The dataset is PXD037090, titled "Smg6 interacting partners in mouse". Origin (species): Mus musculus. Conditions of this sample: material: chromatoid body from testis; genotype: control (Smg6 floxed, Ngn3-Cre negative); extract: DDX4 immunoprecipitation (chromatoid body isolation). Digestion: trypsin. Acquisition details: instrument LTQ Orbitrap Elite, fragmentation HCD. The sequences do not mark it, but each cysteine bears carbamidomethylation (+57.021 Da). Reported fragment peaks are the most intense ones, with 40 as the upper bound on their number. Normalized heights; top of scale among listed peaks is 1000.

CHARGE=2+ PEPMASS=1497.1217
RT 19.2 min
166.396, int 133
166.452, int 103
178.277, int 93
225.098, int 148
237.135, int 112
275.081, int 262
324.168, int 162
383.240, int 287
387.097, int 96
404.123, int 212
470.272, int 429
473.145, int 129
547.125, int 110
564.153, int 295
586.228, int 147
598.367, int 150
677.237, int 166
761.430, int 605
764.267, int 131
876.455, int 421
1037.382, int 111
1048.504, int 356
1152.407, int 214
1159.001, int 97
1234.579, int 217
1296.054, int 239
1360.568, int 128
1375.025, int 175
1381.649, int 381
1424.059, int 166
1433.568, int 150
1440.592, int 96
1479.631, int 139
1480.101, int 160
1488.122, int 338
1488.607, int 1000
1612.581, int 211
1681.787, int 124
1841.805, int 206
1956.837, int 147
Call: NCECLSCIDCGKDFWGDDYKSHVK (confident)
Mods: only the fixed ones
Molecular formula: C125H185N35O43S4
Precursor error: +1.3 ppm
Intensity explained: 81%
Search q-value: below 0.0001
Organism: Mus musculus
Residues whose order the peaks leave open: N1-C2, C7-I8, G11-D13, G16-D17, H22-V23
Peaks accounted for: precursor-NH3++ = 1488.607, y6+ = 761.430, y4+ = 470.272, y7+ = 876.455, y11+ = 1381.649, y9+ = 1048.504, precursor-H2O++ = 1488.122, b4+ = 564.153, y3+ = 383.240, b2+ = 275.081, y10+ = 1234.579, b9+ = 1152.407, b3+ = 404.123, b13+ = 1612.581, y15+ = 1841.805, b23++ = 1424.059, b5+ = 677.237, SHV internal = 324.168, y5+ = 598.367, SH internal = 225.098, y16+ = 1956.837, b6+ = 764.267, y14+ = 1681.787, HV internal = 237.135, b8+ = 1037.382, b4-NH3+ = 547.125, y19++ = 1159.001, b3-NH3+ = 387.097